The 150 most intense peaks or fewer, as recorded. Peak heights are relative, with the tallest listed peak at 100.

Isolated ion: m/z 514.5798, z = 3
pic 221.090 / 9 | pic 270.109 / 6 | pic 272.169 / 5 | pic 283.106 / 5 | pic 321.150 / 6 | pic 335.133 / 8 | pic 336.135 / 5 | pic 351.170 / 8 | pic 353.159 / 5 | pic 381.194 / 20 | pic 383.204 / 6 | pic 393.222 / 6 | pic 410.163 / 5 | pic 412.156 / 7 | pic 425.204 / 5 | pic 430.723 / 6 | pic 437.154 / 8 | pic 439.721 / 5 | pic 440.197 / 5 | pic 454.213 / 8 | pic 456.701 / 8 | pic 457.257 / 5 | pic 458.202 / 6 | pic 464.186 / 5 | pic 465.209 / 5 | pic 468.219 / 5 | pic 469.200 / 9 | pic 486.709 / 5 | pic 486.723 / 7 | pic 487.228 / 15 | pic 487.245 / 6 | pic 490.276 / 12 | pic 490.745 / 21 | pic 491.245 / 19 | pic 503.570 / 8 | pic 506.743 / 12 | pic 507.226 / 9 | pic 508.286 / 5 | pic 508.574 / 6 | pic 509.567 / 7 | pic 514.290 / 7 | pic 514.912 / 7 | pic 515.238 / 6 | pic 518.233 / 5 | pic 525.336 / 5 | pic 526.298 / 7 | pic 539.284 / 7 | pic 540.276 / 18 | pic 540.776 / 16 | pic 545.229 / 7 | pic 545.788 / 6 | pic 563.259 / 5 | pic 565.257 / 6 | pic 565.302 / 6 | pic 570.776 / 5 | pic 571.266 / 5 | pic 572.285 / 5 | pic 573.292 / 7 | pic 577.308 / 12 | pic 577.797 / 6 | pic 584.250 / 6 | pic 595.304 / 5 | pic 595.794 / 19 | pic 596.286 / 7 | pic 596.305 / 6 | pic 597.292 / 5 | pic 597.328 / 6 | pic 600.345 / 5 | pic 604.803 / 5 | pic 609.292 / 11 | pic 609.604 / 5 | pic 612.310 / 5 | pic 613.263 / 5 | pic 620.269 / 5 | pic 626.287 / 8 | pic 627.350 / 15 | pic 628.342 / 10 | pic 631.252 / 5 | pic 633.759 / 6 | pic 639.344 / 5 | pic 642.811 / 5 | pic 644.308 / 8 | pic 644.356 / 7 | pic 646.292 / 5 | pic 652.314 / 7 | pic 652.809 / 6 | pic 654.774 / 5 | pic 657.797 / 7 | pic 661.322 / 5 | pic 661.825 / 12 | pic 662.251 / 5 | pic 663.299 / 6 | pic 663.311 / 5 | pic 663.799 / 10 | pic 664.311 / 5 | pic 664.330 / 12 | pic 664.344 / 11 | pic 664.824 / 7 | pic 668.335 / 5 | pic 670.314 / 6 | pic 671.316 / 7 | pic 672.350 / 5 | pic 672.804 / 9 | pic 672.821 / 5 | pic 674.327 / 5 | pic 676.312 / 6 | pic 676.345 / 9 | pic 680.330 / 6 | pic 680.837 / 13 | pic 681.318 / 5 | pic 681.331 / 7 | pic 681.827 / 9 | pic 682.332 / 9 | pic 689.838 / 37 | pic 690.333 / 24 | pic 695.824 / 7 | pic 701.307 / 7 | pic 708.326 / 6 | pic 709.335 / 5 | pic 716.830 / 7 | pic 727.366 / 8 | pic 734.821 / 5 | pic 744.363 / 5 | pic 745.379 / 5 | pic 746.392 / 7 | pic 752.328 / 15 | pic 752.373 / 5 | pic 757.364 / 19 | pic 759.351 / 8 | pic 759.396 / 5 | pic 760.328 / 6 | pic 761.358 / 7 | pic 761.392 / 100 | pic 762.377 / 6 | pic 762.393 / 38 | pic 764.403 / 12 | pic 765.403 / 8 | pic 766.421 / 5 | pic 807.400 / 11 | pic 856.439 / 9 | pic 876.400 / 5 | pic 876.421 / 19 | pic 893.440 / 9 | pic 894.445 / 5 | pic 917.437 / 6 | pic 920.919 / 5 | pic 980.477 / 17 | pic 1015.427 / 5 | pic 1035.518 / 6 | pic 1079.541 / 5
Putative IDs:
* YGNQVSEHTLGTVH, probability 99%
Mods: none
Formula: C66H100N20O23
Calculated monoisotopic mass: 1540.7270 Da
Matched intensity: 26%
Cleavages seen: 11 of 13
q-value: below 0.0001
Observed mass: 1540.718 Da
Order not shown by the fragments: G11-T12, V13-H14
Explained peaks: 526.298 y5, 627.350 y6, 764.403 y7, 893.440 y8, 980.477 y9, 490.745 y9++, 1079.541 y10, 540.276 y10++, 661.322 y12++, 689.838 y13++, 221.090 b2, 335.133 b3, 458.202 b8++, 565.257 b10++, 644.308 b12++, 508.286 y5-H2O, 746.392 y7-H2O, 595.304 y11-H2O++, 595.794 y11-NH3++, 652.314 y12-H2O++, 680.837 y13-H2O++, 681.318 y13-NH3++, 545.229 b5-NH3, 760.328 b7-H2O, 508.574 precursor-H2O+++, 491.245 y9++ iso1, 540.776 y10++ iso1, 652.809 y12-H2O++ iso1, 690.333 y13++ iso1, 765.403 y7 iso1, 894.445 y8 iso1

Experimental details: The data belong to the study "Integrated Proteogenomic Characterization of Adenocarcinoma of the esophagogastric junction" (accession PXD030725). Source species: Homo sapiens. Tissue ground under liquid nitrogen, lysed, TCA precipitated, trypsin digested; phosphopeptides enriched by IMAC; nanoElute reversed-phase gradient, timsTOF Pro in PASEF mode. Conditions of this sample: material: esophagogastric junction tissue. Digested with trypsin.